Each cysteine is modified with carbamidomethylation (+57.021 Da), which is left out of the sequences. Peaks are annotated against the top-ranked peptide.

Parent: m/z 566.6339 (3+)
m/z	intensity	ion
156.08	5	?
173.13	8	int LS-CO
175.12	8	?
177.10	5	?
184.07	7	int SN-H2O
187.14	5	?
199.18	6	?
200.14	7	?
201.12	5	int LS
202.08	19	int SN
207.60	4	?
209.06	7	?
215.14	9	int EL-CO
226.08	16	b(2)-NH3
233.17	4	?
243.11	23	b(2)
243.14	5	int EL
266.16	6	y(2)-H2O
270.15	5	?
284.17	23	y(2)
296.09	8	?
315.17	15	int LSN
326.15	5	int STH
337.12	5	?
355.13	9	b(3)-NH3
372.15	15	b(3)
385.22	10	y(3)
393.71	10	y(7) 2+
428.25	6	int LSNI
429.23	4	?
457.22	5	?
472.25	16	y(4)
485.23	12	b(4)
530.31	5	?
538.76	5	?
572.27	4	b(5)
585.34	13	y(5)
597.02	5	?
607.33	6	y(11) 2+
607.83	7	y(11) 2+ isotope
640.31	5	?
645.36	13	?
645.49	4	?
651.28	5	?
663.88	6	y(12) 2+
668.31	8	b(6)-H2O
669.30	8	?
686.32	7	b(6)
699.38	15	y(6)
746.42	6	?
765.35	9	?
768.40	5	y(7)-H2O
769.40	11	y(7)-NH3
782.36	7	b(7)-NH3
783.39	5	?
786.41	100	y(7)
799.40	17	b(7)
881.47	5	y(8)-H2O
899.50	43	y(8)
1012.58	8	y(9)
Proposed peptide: NQELSNIISNLSTHK 99%
Mods: none | Error: +3.2 ppm | Bond coverage: 12 of 14 | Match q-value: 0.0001 | Observed mass: 1696.880 Da | Residues whose order the peaks leave open: N1-Q2, H14-K15

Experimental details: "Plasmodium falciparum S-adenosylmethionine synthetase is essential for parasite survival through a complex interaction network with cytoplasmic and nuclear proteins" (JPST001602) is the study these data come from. Sample conditions: organism: Plasmodium falciparum; strain: NF54; extract: streptavidin pull-down of biotinylated proteins; method: nanoLC-MS/MS Orbitrap Exploris 480 DDA positive mode. The proteins had been digested by trypsin. Fragment ions were generated by HCD.